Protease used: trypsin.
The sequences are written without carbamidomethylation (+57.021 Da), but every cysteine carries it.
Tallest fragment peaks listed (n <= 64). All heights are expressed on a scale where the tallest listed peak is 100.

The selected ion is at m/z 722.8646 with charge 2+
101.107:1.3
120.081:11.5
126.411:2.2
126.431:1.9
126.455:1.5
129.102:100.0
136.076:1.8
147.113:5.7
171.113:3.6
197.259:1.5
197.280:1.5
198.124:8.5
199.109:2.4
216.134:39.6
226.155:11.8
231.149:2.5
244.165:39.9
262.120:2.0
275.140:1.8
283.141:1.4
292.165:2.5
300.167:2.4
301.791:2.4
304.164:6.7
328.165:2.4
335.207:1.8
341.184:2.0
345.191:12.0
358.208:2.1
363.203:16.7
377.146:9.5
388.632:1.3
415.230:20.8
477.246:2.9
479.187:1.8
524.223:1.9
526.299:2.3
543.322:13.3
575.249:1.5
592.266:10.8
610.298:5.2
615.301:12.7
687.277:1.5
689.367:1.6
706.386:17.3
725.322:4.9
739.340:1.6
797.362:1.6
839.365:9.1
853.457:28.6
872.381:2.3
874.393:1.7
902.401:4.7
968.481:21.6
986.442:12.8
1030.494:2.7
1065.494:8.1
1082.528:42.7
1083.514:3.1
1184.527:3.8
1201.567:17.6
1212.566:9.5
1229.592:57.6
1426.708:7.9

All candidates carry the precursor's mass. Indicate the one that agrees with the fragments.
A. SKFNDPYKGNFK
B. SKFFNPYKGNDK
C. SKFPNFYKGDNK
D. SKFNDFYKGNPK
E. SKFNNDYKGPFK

Candidate D: SKFNDFYKGNPK. Matches among the b and y ions: 10 for A, 6 for B, 6 for C, 19 for D and 8 for E.

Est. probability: 0.99
Peak identities: 129.102 = y1-H2O+, 1229.592 = y10+, 1082.528 = y9+, 244.165 = y2+, 216.134 = b2+, 853.457 = y7+, 968.481 = y8+, 415.230 = y4+, 1201.567 = b10+, 706.386 = y6+, 363.203 = b3+, 543.322 = y5+, 615.301 = y10++, 345.191 = b3-H2O+, 226.155 = y2-H2O+, 120.081 = imm F, 592.266 = b5+, 377.146 = internal FND, 1212.566 = y10-NH3+, 198.124 = b2-H2O+, 1065.494 = y9-NH3+, 147.113 = y1+, 902.401 = b7+, 1184.527 = b10-NH3+, 477.246 = b4+, 1030.494 = b8+, 292.165 = internal YK, 300.167 = internal KGN, 199.109 = b2-NH3+, 526.299 = y5-NH3+, 358.208 = y3+, 262.120 = internal FN, 341.184 = y3-NH3+, 335.207 = a3+, 136.076 = imm Y, 689.367 = y6-NH3+, 739.340 = b6+, 575.249 = b5-NH3+, 101.107 = imm K